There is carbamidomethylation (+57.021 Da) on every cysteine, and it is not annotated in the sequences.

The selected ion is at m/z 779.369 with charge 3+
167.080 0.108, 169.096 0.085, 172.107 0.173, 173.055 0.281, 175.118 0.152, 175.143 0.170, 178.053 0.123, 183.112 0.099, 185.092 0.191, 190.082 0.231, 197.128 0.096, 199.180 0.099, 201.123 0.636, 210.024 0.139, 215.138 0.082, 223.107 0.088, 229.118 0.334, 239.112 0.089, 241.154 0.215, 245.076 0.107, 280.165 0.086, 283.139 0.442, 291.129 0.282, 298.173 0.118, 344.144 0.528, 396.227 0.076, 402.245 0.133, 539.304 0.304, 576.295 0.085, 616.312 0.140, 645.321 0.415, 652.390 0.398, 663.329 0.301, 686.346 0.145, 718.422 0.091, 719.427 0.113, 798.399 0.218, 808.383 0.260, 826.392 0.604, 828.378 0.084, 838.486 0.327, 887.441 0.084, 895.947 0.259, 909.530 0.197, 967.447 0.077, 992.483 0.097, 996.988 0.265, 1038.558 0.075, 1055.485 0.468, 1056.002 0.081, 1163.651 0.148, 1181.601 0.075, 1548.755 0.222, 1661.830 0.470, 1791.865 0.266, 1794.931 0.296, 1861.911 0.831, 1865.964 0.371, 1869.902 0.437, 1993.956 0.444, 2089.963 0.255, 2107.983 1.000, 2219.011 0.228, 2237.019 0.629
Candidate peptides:
- VEDMAELTCLNEASVLHNLR + a sodium ion in place of a proton (+21.982 Da) (site open) - fairly high, 90%
Protein's organism: Mus musculus
Measured neutral mass: 2335.085 Da
Fragment matches: y18 (2107.983) | y16 (1861.911) | a2 (201.123) | y19 (2237.019) | b3 (344.144) | y14 (1661.830) | y5 (652.390) | b2 (229.118) | y7 (838.486) | y4 (539.304) | y17 2+ (996.988) | y15 2+ (895.947) | y18-H2O (2089.963) | y19-H2O (2219.011) | y13 (1548.755) | y8 (909.530) | y1 (175.118) | y3 (402.245) | int. ED (245.076) | int. LT-H2O (197.128) | y15-NH3 2+ (887.441) | int. LT (215.138)

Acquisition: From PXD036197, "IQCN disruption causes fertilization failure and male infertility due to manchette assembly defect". Source organism: Mus musculus. Sample details: strain: C57BL/6J; material: testis; time: 8 weeks of age; extract: calmodulin immunoprecipitation eluate. enzyme=trypsin. Note that the instrument was Q Exactive HF. The peak lists were processed by MaxQuant, which moves fragments of known charge to their 1+ m/z.